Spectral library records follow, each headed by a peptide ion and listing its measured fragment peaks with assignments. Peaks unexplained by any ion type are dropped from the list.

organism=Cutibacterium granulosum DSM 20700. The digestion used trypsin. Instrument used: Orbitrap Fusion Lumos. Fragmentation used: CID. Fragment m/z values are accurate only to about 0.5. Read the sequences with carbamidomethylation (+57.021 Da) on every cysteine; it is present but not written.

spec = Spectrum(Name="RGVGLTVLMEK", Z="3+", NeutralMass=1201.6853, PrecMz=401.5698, msms=[
    (260.70, 53, "y4++"),
    (276.11, 24, "y2+"),
    (292.71, 84, "b6++"),
    (310.24, 100, "y5++"),
    (333.33, 200, "b7-H2O++"),
    (342.19, 105, "b7++ or a4+"),
    (360.82, 142, "y6++"),
    (370.24, 54, "b4+"),
    (389.73, 86, "b8-H2O++"),
    (395.66, 999, "p-H2O+++"),
    (407.21, 501, "y3+"),
    (464.30, 57, "b9++"),
    (483.28, 400, "b5+"),
    (484.32, 67, "b5+ M+1"),
    (520.29, 768, "y4+"),
    (521.26, 146, "y4+ M+1"),
    (566.32, 113, "b6-H2O+"),
    (567.50, 23, "b6-H2O+ M+1"),
    (584.38, 250, "b6+"),
    (585.30, 64, "b6+ M+1"),
    (619.36, 334, "y5+"),
    (620.30, 115, "y5+ M+1"),
    (683.42, 296, "b7+"),
    (684.43, 124, "b7+ M+1"),
    (720.43, 182, "y6+")
])
Confidence in the match: 99%

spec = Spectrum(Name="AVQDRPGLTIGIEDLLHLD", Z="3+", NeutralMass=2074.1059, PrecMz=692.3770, msms=[
    (247.14, 140, "y2+"),
    (384.21, 504, "y3+"),
    (385.19, 103, "y3+ M+1"),
    (461.02, 70, "b9-H2O++"),
    (497.23, 147, "y4+"),
    (517.45, 140, "b10-H2O++"),
    (554.88, 180, "b11++ or y15+++"),
    (570.31, 99, "b5+"),
    (610.42, 218, "y5+"),
    (611.48, 309, "b12++"),
    (676.07, 183, "b13++"),
    (725.47, 379, "y6+"),
    (726.57, 107, "y6+ M+1"),
    (753.49, 138, "y14++"),
    (790.16, 103, "b15++"),
    (837.57, 196, "b8+ or b16-H2O++"),
    (846.60, 294, "b16++"),
    (854.47, 545, "y7+"),
    (855.56, 159, "y7+ M+1"),
    (889.43, 87, "y16++"),
    (915.30, 999, "b17++"),
    (938.58, 107, "b9+"),
    (953.26, 145, "y17++"),
    (967.60, 144, "y8+"),
    (971.94, 192, "b18++"),
    (1024.58, 295, "y9+"),
    (1025.52, 115, "y9+ M+1")
])
Confidence in the match: 99%

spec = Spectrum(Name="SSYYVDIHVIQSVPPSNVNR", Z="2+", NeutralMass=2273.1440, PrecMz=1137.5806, msms=[
    (686.42, 45, "y6+"),
    (715.34, 23, "b6+"),
    (765.53, 36, "y7-H2O+"),
    (766.49, 74, "y7-NH3+"),
    (783.51, 999, "y7+"),
    (784.48, 206, "y7+ M+1"),
    (828.45, 23, "b7+"),
    (882.56, 63, "y8+"),
    (965.55, 110, "b8+"),
    (966.54, 34, "b8+ M+1"),
    (969.56, 130, "y9+"),
    (970.53, 28, "y9+ M+1"),
    (1036.60, 20, "a9+"),
    (1064.60, 218, "b9+"),
    (1065.57, 71, "b9+ M+1"),
    (1080.64, 22, "y10-NH3+"),
    (1097.70, 132, "y10+"),
    (1098.60, 44, "y10+ M+1"),
    (1177.72, 119, "b10+"),
    (1178.78, 48, "b10+ M+1"),
    (1210.74, 235, "y11+"),
    (1211.75, 99, "y11+ M+1"),
    (1305.79, 103, "b11+"),
    (1306.73, 42, "b11+ M+1"),
    (1309.82, 97, "y12+"),
    (1310.85, 50, "y12+ M+1"),
    (1374.73, 43, "b12-H2O+"),
    (1392.78, 44, "b12+"),
    (1446.88, 177, "y13+"),
    (1447.90, 78, "y13+ M+1"),
    (1473.88, 392, "b13-H2O+"),
    (1491.86, 144, "b13+"),
    (1492.82, 77, "b13+ M+1"),
    (1559.95, 60, "y14+"),
    (1675.05, 36, "y15+"),
    (1676.02, 24, "y15+ M+1")
])
Confidence in the match: 99%

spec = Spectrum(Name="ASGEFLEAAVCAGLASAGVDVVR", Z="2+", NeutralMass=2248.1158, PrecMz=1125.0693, msms=[
    (488.29, 555, "y4+"),
    (644.38, 394, "y6+"),
    (715.40, 590, "y7+"),
    (802.52, 943, "y8+"),
    (803.54, 462, "y8+ M+1"),
    (873.50, 674, "y9+"),
    (975.49, 989, "b10+"),
    (976.45, 749, "b10+ M+1"),
    (986.54, 530, "y10+"),
    (1043.72, 724, "y11+"),
    (1044.71, 481, "y11+ M+1"),
    (1274.80, 999, "y13+"),
    (1275.77, 796, "y13+ M+1"),
    (1373.79, 472, "y14+"),
    (1374.85, 435, "y14+ M+1"),
    (1376.71, 392, "b14+"),
    (1444.91, 460, "y15+"),
    (1447.76, 587, "b15+"),
    (1448.74, 526, "b15+ M+1")
])
Confidence in the match: 99%